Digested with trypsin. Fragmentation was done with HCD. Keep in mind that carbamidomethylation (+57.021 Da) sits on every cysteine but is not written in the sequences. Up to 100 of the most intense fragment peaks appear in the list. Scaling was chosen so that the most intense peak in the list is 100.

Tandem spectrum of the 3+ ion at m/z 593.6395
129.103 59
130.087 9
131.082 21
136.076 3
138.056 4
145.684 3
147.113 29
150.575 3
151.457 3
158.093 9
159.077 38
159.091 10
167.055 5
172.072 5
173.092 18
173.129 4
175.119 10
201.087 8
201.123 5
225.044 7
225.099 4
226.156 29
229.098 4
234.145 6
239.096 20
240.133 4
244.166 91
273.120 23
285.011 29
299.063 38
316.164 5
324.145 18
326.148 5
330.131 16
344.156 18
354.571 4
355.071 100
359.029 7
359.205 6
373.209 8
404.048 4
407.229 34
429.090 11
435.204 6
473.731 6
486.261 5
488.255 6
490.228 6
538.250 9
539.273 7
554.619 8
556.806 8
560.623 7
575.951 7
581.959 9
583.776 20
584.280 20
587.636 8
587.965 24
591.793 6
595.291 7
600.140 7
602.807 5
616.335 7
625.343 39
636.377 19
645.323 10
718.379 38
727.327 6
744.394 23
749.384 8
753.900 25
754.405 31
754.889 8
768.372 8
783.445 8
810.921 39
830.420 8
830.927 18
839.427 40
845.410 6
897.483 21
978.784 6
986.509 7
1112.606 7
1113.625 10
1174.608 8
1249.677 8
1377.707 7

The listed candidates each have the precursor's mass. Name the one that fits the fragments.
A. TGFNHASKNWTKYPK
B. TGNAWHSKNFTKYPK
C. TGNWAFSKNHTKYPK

Option B.

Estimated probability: 99%
Annotation:
ion	m/z
y1-H2O	129.103
y1-NH3	130.087
a2	131.082
Imm-Y	136.076
y1	147.113
b2	159.077
Imm-W	159.091
internal-GN	172.072
internal-HS	225.099
y2-H2O	226.156
y2	244.166
b3	273.120
a4	316.164
internal-WH	324.145
b4-H2O	326.148
b4	344.156
y3	407.229
b9-NH3 2+	490.228
internal-WHSK	539.273
y9 2+	556.806
precursor-H2O 3+	587.636
precursor-NH3 3+	587.965
y10-H2O 2+	616.335
y10 2+	625.343
y5	636.377
y11 2+	718.379
y12 2+	753.900
y12 2+ isotope	754.405
b13 2+	768.372
y6	783.445
y13 2+	810.921
y14-H2O 2+	830.420
y14-NH3 2+	830.927
y14 2+	839.427
y7	897.483
y9	1112.606
y10	1249.677